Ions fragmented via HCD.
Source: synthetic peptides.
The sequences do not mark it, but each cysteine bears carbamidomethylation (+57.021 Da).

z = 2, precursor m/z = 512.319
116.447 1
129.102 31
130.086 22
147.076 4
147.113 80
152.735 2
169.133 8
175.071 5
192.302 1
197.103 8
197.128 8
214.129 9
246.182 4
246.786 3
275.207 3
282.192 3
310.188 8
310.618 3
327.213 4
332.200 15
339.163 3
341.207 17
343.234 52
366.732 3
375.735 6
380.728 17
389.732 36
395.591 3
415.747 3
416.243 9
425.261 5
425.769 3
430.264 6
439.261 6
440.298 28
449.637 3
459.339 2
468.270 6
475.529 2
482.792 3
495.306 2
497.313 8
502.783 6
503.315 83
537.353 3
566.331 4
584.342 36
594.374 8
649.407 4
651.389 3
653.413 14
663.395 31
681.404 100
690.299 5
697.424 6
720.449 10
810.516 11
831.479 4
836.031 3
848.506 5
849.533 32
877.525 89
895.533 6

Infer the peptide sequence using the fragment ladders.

The precursor's neutral mass is 1022.623 Da, given m/z 512.319 and charge 2+.

Stepping through the y ions from the C-terminus, beginning from water plus a proton (19.018):
y1 147.113: +128.095 = K
y2 246.182: +99.069 = V
y3 343.234: +97.052 = P
y4 430.264: +87.030 = S
y6 584.342: +154.078 = a gap, perhaps G + P
y7 697.424: +113.082 = L/I
y8 810.516: +113.092 = L/I
The whole peptide (MH+) lies 213.11 above the last y ion, matching a gap, perhaps G + R, or N + V

We read the b series from the N-terminus, starting from a proton (1.007):
b2 214.129: +213.122 = a gap, perhaps G + R, or N + V
b3 327.213: +113.084 = L/I
b4 440.298: +113.085 = L/I
b5 537.353: +97.055 = P
b6 594.374: +57.021 = G
b7 681.404: +87.030 = S
b9 877.525: +196.121 = a gap, perhaps P + V
Gap from the last b ion to MH+ - H2O: 128.10 = K

What the steps support is [213.122 Da]LLPGSPVK; they leave the rest open. Each L may be isoleucine.

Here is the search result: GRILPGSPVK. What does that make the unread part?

GR weighs 213.123, for the gap of 213.122.
Whole peptide: calculated 1022.624 Da, measured 1022.623.

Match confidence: 99%
Fragment matches:
y1-H2O 129.10
y1-NH3 130.09
y1 147.11
PV-CO internal 169.13
b2-NH3 197.10
PV internal 197.13
b2 214.13
y2 246.18
b3-NH3 310.19
b3 327.21
b7-H2O++ 332.20
b7++ 341.21
y3 343.23
b8-H2O++ 380.73
b8++ 389.73
y4 430.26
b9++ 439.26
b4 440.30
precursor-H2O++ 503.32
b5 537.35
y6-H2O 566.33
y6 584.34
b6 594.37
a7 653.41
b7-H2O 663.40
b7 681.40
y7 697.42
y8 810.52
a9 849.53
b9 877.53